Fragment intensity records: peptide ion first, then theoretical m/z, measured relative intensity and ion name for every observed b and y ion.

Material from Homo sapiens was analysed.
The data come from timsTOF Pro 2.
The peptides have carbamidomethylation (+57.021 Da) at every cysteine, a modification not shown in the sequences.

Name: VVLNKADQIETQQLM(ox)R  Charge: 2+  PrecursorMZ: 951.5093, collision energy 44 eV
1348.653=15 <y11>,
1162.589=34 <y9>,
981.573=38 <b9>,
691.356=85 <y5>,
322.154=100 <y2>

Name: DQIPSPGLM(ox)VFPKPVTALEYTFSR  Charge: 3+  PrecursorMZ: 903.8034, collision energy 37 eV
1655.879=46 <y14>,
1508.811=32 <y13>,
1426.740=7 <b13>,
1283.663=19 <y11>,
1233.659=32 <y22^2>,
1177.117=100 <y21^2>,
1128.590=7 <y20^2>,
1087.542=24 <y9>,
1085.074=28 <y19^2>,
955.455=16 <b9>,
951.495=40 <y16^2>,
802.373=7 <y6>,
754.909=29 <y13^2>,
673.330=8 <y5>,
642.335=29 <y11^2>,
544.275=7 <y9^2>,
541.262=29 <b5>,
357.177=82 <b3>,
244.093=40 <b2>

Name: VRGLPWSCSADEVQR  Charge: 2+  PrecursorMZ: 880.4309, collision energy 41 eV
1457.684=27 <b13>,
1358.616=32 <b12>,
1334.579=18 <y11>,
1237.527=16 <y10>,
1229.573=44 <b11>,
1114.546=79 <b10>,
1043.509=42 <b9>,
956.477=53 <b8>,
531.289=100 <y4>,
426.282=85 <b4>,
402.246=15 <y3>

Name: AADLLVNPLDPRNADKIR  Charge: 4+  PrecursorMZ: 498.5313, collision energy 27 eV
754.421=24 <y13^2>,
531.325=87 <y4>,
416.298=96 <y3>,
288.203=100 <y2>

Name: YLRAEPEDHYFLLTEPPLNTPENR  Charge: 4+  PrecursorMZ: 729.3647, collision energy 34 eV
1421.648=8 <b11>,
1274.580=8 <b10>,
1111.517=9 <b9>,
1037.537=29 <y9>,
1036.510=4 <b17^2>,
987.983=9 <b16^2>,
974.458=5 <b8>,
940.485=39 <y8>,
939.457=42 <b15^2>,
874.936=41 <b14^2>,
859.431=10 <b7>,
843.432=25 <y7>,
824.412=14 <b13^2>,
767.870=40 <b12^2>,
730.348=43 <y6>,
711.328=30 <b11^2>,
637.794=88 <b10^2>,
633.336=13 <b5>,
616.305=17 <y5>,
556.262=24 <b9^2>,
519.272=100 <y9^2>,
515.257=58 <y4>,
470.746=59 <y8^2>,
433.256=24 <b3>,
289.162=21 <y2>

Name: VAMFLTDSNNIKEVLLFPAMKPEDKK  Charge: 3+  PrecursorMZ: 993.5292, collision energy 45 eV
1675.872=14 <b15>,
1416.792=69 <y12>,
1265.683=67 <y22^2>,
1209.141=39 <y21^2>,
1158.617=49 <y20^2>,
1101.104=17 <y19^2>,
1043.555=58 <y9>,
616.330=31 <y5>,
522.281=100 <y9^2>,
449.222=14 <b4>,
302.153=14 <b3>

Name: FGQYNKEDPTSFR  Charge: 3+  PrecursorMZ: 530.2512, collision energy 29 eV
1256.591=58 <y10>,
1093.527=17 <y9>,
851.389=19 <y7>,
722.347=19 <y6>,
721.339=37 <y12^2>,
628.799=100 <y10^2>,
607.320=90 <y5>,
409.219=93 <y3>,
333.156=93 <b3>

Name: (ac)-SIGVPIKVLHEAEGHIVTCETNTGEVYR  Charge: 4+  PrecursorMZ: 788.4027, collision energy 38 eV
1428.642=15 <y12>,
1329.574=33 <y11>,
1271.621=96 <y22^2>,
1228.526=40 <y10>,
1207.574=13 <y21^2>,
1158.040=50 <y20^2>,
1106.575=36 <b20^2>,
962.039=47 <b18^2>,
939.453=13 <y8>,
911.515=100 <b17^2>,
838.405=44 <y7>,
805.438=13 <b15^2>,
736.909=28 <b14^2>,
724.362=14 <y6>,
623.315=44 <y5>,
609.361=35 <b6>,
566.293=14 <y4>,
437.251=63 <y3>,
399.224=65 <b4>,
300.155=99 <b3>,
243.134=85 <b2>

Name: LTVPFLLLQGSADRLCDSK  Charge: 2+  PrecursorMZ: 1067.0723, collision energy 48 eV
1575.816=42 <y14>,
1355.757=15 <b13>,
1349.648=31 <y12>,
1236.564=51 <y11>,
1108.505=69 <y10>,
778.388=100 <y6>,
671.413=15 <b6>,
349.172=72 <y3>,
234.145=63 <y2>

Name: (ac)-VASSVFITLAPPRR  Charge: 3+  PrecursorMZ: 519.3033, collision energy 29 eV
810.494=88 <y7>,
709.447=68 <y6>,
707.912=55 <y13^2>,
672.393=100 <y12^2>,
628.877=50 <y11^2>,
596.363=85 <y5>,
535.827=94 <y9^2>,
525.326=68 <y4>,
405.751=87 <y7^2>

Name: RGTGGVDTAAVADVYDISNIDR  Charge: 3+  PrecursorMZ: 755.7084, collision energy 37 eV
1379.680=23 <y12>,
1280.612=6 <y11>,
1270.639=22 <b14>,
1209.575=27 <y10>,
1171.570=36 <b13>,
1094.548=5 <y9>,
1056.543=5 <b12>,
995.479=67 <y8>,
985.506=14 <b11>,
886.438=24 <b10>,
869.418=45 <y16^2>,
832.416=57 <y7>,
815.401=36 <b9>,
744.363=15 <b8>,
717.389=31 <y6>,
643.316=13 <b7>,
635.823=6 <b14^2>,
604.305=100 <y5>,
586.289=30 <b13^2>,
528.775=23 <b12^2>,
528.289=46 <b6>,
517.273=32 <y4>,
493.257=17 <b11^2>,
443.723=50 <b10^2>,
429.220=23 <b5>,
408.204=48 <b9^2>,
403.230=15 <y3>,
372.685=66 <b8^2>,
315.178=28 <b3>

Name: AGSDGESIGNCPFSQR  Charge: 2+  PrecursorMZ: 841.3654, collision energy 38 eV
1553.665=3 <y14>,
1507.612=1 <b15>,
1466.633=1 <y13>,
1379.553=3 <b14>,
1351.606=12 <y12>,
1294.584=6 <y11>,
1292.521=3 <b13>,
1165.542=21 <y10>,
1145.453=3 <b12>,
1078.510=23 <y9>,
1048.400=15 <b11>,
965.426=100 <y8>,
908.404=18 <y7>,
888.369=14 <b10>,
794.361=32 <y6>,
774.326=16 <b9>,
717.305=20 <b8>,
634.331=68 <y5>,
604.221=25 <b7>,
537.278=12 <y4>,
517.189=20 <b6>,
390.210=36 <y3>,
388.146=19 <b5>,
331.125=22 <b4>,
303.178=13 <y2>,
216.098=11 <b3>

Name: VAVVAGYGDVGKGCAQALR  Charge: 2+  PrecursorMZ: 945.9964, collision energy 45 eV
1522.743=21 <y15>,
1451.706=33 <y14>,
1394.685=36 <y13>,
1231.621=33 <y12>,
1174.600=84 <y11>,
1059.573=46 <y10>,
988.510=36 <b11>,
960.504=16 <y9>,
931.488=95 <b10>,
903.483=98 <y8>,
832.420=100 <b9>,
775.388=17 <y7>,
718.366=41 <y6>,
717.393=49 <b8>,
660.372=68 <b7>,
558.336=75 <y5>,
497.308=35 <b6>,
487.299=22 <y4>,
440.287=16 <b5>,
369.250=73 <b4>,
359.240=87 <y3>,
270.181=75 <b3>

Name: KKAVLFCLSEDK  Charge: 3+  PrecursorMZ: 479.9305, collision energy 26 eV
898.398=49 <y7>,
751.329=52 <y6>,
687.455=83 <b6>,
591.298=60 <y5>,
591.297=44 <y10^2>,
540.387=13 <b5>,
478.214=64 <y4>,
427.303=89 <b4>,
424.247=100 <b7^2>,
391.182=44 <y3>,
376.168=51 <y6^2>,
262.140=40 <y2>